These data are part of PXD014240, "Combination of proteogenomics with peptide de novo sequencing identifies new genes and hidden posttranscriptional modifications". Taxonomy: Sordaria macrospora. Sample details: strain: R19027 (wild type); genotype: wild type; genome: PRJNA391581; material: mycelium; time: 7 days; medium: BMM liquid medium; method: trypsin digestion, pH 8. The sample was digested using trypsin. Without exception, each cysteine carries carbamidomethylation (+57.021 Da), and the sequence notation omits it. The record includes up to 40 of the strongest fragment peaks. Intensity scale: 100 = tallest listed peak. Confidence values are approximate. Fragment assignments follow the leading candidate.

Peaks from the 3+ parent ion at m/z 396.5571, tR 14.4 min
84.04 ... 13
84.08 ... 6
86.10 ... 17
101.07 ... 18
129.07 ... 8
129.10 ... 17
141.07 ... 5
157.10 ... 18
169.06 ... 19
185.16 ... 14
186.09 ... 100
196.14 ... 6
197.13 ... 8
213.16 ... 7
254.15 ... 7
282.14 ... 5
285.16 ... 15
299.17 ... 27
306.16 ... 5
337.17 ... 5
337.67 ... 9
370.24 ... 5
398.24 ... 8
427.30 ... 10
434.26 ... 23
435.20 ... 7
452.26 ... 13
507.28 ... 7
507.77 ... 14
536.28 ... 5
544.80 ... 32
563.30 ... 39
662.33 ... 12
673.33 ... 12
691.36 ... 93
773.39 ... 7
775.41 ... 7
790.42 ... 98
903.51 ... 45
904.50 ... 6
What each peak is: 434.26 is y3 +MRK | 563.30 is y4 +E | 691.36 is y5 +Q | 790.42 is y6 +V | 903.51 is y7 +I | 452.26 is y7(2+) | 544.80 is y9(2+) +GQ | 157.10 is b2 +VG | 285.16 is b3 +Q | 398.24 is b4 +I | 337.67 is y5-NH3(2+) | 773.39 is y6-NH3 | 507.28 is y8-H2O(2+) | 507.77 is y8-NH3(2+) | 536.28 is y9-NH3(2+) | 129.10 is a2 | 370.24 is a4 | 185.16 is int IV-CO | 186.09 is int GQ | 213.16 is int IV | 299.17 is int GQI | 84.04 is E-H2O immonium | 84.08 is K-NH3 immonium | 86.10 is L/I immonium | 101.07 is Q immonium
Call: VGQIVQEMRK (0.99)
Elemental formula: C50H90N16O15S
Theoretical neutral mass: 1186.6492 Da
Error: +0.2 ppm
Backbone bonds with an ion: 7 of 9
From protein: Elongation factor 2 (SMACR_00852, A0A8S9A7J5)
Order not shown by the fragments: M8-K10